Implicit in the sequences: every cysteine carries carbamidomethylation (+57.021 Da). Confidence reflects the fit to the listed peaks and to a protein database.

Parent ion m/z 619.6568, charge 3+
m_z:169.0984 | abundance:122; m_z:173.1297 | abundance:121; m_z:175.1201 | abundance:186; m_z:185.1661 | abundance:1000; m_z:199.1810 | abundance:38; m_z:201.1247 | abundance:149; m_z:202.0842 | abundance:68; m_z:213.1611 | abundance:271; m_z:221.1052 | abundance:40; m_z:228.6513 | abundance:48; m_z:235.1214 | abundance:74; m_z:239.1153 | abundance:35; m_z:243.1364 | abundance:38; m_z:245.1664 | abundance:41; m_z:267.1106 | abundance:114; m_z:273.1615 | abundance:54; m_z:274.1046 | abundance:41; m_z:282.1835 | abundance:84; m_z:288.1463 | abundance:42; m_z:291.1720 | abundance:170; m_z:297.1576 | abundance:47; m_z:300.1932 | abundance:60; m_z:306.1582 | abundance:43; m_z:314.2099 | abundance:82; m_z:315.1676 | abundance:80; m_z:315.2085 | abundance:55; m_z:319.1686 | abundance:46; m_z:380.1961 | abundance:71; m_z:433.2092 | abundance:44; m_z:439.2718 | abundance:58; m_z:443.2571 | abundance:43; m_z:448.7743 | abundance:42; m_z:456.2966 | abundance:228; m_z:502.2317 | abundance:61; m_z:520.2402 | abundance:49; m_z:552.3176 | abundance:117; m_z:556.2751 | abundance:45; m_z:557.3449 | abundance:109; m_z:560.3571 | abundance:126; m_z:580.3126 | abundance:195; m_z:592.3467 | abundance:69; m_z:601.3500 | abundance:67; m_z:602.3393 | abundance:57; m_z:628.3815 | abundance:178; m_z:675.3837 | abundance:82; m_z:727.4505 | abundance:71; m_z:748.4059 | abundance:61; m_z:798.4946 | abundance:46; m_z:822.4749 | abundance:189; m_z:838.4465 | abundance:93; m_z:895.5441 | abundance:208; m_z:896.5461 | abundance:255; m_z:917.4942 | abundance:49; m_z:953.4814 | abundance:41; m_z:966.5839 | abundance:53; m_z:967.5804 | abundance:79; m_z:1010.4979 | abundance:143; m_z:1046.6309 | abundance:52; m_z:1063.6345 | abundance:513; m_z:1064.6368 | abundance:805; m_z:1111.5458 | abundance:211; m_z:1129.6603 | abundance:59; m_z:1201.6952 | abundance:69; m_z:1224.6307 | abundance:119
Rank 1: (+42.01)-LYNSILTGDYDSAVRK
Assignment confidence: 85%
Elemental formula: C82H129N21O28
Error: +9.1 ppm
Matched intensity: 19%
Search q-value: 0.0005
Precursor neutral mass: 1855.949 Da
Fragment ions:
m/z 560.3571: y5
m/z 675.3837: y6
m/z 838.4465: y7
m/z 953.4814: y8
m/z 1010.4979: y9
m/z 1111.5458: y10
m/z 556.2751: y10++
m/z 1224.6307: y11
m/z 319.1686: b2
m/z 433.2092: b3
m/z 520.2402: b4
m/z 456.2966: y4-NH3
m/z 228.6513: y4-NH3++
m/z 502.2317: b4-H2O
m/z 291.1720: a2

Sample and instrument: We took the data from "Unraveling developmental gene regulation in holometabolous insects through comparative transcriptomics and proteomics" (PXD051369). Material from Bombyx mori was analysed. Sample details: material: whole animal; time: egg, freshly laid (white); stage: egg. Digestion of the proteins employed trypsin. Run on Orbitrap Exploris 480, fragmented with HCD.